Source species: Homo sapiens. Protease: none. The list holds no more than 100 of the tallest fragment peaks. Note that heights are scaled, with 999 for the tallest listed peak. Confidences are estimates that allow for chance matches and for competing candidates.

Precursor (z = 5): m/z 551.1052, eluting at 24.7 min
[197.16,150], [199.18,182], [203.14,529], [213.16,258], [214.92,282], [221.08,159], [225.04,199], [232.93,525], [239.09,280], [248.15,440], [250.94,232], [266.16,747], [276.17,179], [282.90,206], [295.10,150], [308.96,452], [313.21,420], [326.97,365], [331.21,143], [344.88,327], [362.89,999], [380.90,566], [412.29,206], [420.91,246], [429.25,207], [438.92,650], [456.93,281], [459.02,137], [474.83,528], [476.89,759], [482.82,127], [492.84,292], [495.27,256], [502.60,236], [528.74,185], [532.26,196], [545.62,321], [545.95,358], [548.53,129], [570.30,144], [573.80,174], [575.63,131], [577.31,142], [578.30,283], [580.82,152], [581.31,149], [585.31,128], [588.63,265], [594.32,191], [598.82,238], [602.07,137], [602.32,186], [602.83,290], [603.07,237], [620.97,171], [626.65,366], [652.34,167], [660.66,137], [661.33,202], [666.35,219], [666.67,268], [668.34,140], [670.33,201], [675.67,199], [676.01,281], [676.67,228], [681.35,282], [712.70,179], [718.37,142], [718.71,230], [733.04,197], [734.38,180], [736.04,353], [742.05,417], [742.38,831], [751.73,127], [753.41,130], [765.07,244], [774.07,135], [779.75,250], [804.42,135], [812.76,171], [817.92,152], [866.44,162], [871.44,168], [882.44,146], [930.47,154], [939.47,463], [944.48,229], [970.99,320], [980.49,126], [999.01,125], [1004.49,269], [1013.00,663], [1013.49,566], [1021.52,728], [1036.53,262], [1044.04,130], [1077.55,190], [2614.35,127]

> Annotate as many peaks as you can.
y2 +IA 203.14
b2 +HK 266.16
b5 +SEV 581.31
b6 +A 652.34
b11²⁺ 668.34
b13²⁺ +LG 753.41
b13³⁺ 502.60
b14²⁺ +E 817.92
b14³⁺ 545.62
b15²⁺ +E 882.44
b15³⁺ 588.63
b16²⁺ +N 939.47
b16³⁺ 626.65
b17²⁺ +F 1013.00
b17³⁺ 675.67
b18³⁺ +K 718.37
b19³⁺ +A 742.05
b20³⁺ +L 779.75
b21³⁺ +V 812.76
b2-H2O 248.15
b10-NH3²⁺ 602.32
b16-H2O²⁺ 930.47
b17-NH3²⁺ 1004.49
internal-KALV 412.29
b14³⁺ 13C 545.95
b17³⁺ 13C 676.01
b18³⁺ 13C 718.71
b19³⁺ 13C 742.38

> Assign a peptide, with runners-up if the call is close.
HKSEVAHRFKDLGEENFKALVLIA (prob. 99%)

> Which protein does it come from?
Albumin (ALB, P02768), residues 27 to 50.

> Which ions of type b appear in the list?
b2, b5, b6, b11, b13, b14, b15, b16, b17, b18, b19, b20 and b21.

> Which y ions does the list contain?
y2.

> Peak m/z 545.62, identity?
The annotation at m/z 545.62 is b14³⁺, which stands for the first 14 residues (HKSEVAHRFKDLGE), charge 3+.